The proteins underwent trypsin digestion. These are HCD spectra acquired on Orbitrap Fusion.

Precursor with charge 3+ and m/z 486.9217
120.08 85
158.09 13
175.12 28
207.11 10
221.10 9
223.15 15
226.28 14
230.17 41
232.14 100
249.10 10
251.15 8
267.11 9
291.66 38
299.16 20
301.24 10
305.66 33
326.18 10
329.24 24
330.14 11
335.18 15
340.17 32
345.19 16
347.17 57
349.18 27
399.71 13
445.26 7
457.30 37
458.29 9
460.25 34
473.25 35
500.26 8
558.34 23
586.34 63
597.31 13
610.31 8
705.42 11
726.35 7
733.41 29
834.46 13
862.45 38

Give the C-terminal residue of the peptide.
It is arginine (R).

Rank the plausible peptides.
(+229.16)-VQEFEHIN(+0.98)GR
Chance of being right: 99%

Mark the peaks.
{"120.08": "F immonium", "158.09": "y1-NH3", "175.12": "y1", "223.15": "HI-CO internal", "230.17": "tag ion", "232.14": "y2", "249.10": "EH-H2O internal", "251.15": "HI internal", "267.11": "EH internal", "299.16": "y5^2+", "301.24": "a1", "329.24": "b1", "330.14": "y3-NH3", "347.17": "y3", "457.30": "b2", "460.25": "y4", "500.26": "b6^2+", "558.34": "a3", "586.34": "b3", "597.31": "y5", "726.35": "y6", "733.41": "b4", "834.46": "a5", "862.45": "b5"}